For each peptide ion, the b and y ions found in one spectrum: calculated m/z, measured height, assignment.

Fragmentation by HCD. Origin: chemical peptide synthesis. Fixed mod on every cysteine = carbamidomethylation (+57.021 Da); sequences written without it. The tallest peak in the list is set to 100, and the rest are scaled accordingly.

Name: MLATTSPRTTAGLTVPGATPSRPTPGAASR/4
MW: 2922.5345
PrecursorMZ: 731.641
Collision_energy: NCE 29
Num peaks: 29
245.132 12 b2
316.169 5 b3
417.217 2 b4
474.920 21 y15^3+
507.943 1 y16^3+
548.797 4 y11^2+
594.806 2 b12^2+
599.320 2 y12^2+
634.839 2 y13^2+
651.348 1 b13^2+
663.350 8 y14^2+
701.872 3 b14^2+
711.876 100 y15^2+
761.410 5 y16^2+
773.756 3 y24^3+
802.766 5 y25^3+
811.934 6 y17^2+
836.449 8 y26^3+
864.458 1 b27^3+
870.132 13 y27^3+
888.138 4 b28^3+
893.811 33 y28^3+
896.987 1 y19^2+
931.505 4 y29^3+
932.505 4 y20^2+
1188.604 2 b12
1301.688 1 b13
1402.736 2 b14
1501.804 3 b15

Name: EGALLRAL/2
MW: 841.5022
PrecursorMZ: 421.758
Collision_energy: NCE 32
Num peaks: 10
132.102 18 y1
187.071 7 b2
203.139 9 y2
258.108 4 b3
293.208 5 y5^2+
359.240 41 y3
472.324 100 y4
585.408 36 y5
656.445 15 y6
713.467 11 y7

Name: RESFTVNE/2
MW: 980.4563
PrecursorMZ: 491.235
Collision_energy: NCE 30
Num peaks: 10
148.060 37 y1
262.103 62 y2
286.151 2 b2
311.153 4 b5^2+
361.172 3 y3
373.183 4 b3
520.251 25 b4
621.299 100 b5
720.367 92 b6
834.410 37 b7

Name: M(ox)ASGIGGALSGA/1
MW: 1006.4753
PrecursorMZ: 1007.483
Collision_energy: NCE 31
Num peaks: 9
219.080 92 b2
234.108 32 y3
306.112 26 b3
347.193 23 y4
363.133 99 b4
476.217 100 b5
532.273 45 y7
661.297 66 b8
774.381 27 b9

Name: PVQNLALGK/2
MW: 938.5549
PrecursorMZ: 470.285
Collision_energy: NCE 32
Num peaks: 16
147.113 22 y1
197.128 61 b2
204.134 69 y2
317.218 47 y3
325.187 27 b3
372.224 2 y7^2+
388.255 40 y4
421.758 2 y8^2+
439.230 21 b4
501.340 20 y5
552.314 18 b5
615.382 39 y6
623.351 16 b6
736.435 2 b7
743.441 100 y7
842.509 60 y8